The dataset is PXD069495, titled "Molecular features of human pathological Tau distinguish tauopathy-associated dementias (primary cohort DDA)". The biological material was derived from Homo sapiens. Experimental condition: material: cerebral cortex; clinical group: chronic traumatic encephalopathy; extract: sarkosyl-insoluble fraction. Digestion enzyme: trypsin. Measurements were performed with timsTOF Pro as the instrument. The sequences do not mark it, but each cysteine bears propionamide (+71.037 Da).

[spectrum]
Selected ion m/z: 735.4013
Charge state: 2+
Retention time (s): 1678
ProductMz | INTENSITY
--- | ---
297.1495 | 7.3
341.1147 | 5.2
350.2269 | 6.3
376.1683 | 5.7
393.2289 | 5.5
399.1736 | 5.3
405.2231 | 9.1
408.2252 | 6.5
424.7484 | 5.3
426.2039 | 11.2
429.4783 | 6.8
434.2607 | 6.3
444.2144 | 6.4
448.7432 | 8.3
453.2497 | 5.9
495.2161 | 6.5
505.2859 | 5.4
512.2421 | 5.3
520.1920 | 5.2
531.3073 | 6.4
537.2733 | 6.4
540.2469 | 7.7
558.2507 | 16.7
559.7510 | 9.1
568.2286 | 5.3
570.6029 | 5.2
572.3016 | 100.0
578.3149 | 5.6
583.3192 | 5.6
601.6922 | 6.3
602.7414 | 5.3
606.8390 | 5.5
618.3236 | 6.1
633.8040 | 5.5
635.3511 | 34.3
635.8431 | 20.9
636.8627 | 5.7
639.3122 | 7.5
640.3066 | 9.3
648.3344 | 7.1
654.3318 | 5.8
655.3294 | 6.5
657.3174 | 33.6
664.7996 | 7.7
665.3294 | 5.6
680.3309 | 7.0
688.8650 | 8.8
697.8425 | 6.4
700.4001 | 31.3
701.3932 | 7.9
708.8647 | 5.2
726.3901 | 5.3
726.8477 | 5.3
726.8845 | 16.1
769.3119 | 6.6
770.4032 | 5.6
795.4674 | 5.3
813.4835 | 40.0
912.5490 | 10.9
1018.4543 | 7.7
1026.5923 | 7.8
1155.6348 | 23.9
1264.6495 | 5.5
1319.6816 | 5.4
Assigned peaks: 426.2039 = b4-H2O+, 444.2144 = b4+, 505.2859 = y9-NH3++, 540.2469 = b5-H2O+, 558.2507 = b5+, 572.3016 = y5+, 578.3149 = y10++, 635.3511 = y11++, 639.3122 = b6-H2O+, 657.3174 = b6+, 700.4001 = y6+, 726.3901 = p-H2O++, 726.8845 = p-NH3++, 770.4032 = b7+, 795.4674 = y7-H2O+, 813.4835 = y7+, 912.5490 = y8+, 1026.5923 = y9+, 1155.6348 = y10+
Suggested sequence: SLNENVLKPAQEK, probability 99%
Modified residues: none
Chemical formula: C63H108N18O22
Monoisotopic mass: 1468.7886 Da
Precursor mass error: -0.3 ppm
Organism: Homo sapiens
Measured neutral mass: 1468.788 Da
Peptide ends: one end was not made by the enzyme